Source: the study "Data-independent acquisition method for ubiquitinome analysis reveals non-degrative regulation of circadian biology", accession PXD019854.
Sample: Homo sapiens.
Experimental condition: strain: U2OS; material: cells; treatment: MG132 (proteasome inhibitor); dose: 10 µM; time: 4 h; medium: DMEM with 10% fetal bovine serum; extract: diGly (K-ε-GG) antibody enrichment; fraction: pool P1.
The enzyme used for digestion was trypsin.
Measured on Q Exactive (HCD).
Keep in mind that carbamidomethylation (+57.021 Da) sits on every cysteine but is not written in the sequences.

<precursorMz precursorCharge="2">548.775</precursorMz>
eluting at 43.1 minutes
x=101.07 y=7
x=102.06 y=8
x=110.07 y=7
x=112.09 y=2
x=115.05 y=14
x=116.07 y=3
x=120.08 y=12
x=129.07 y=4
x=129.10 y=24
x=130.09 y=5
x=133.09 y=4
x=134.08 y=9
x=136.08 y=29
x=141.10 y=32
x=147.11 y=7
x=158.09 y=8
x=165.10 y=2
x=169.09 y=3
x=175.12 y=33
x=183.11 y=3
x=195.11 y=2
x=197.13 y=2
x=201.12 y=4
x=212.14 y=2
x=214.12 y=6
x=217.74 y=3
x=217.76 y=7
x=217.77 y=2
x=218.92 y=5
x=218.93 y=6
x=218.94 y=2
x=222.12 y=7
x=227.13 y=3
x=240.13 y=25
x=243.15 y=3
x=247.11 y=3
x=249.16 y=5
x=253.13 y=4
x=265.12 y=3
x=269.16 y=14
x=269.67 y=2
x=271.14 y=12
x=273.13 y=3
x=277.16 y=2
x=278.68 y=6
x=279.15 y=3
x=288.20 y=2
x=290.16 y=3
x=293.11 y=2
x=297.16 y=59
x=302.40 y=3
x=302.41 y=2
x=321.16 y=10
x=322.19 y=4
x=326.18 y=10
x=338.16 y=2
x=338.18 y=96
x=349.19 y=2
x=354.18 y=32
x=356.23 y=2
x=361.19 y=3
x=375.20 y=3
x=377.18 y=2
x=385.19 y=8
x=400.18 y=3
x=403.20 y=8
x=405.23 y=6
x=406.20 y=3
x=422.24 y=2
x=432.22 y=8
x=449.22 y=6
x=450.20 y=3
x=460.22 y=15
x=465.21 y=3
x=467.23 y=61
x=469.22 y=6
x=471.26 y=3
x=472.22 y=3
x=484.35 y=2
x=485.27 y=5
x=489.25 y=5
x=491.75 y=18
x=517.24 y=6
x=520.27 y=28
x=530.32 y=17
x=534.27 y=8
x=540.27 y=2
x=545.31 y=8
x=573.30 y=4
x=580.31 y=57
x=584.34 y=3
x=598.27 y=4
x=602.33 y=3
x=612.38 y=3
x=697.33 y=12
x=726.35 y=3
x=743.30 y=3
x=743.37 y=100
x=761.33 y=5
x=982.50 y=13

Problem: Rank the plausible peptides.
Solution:
#1 (pyro)-QK(gg)YLEYR (confidence 99%)

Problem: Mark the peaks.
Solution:
imm(Q) 101.07
imm(E) 102.06
imm(R-NH3) 112.09
imm(Y) 136.08
y1-NH3 158.09
y1 175.12
YL-CO internal 249.16
EY-CO internal 265.12
YL internal 277.16
EY internal 293.11
y2-NH3 321.16
a2 326.18
y2 338.18
b2 354.18
YLE internal 406.20
y3-H2O 449.22
y3-NH3 450.20
y3 467.23
a3 489.25
b3 517.24
y4 580.31
y5-NH3 726.35
y5 743.37

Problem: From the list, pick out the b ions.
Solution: b2 and b3.

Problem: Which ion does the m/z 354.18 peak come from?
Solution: The peak at m/z 354.18 belongs to b2, i.e. the first 2 residues (QK), charge 1+.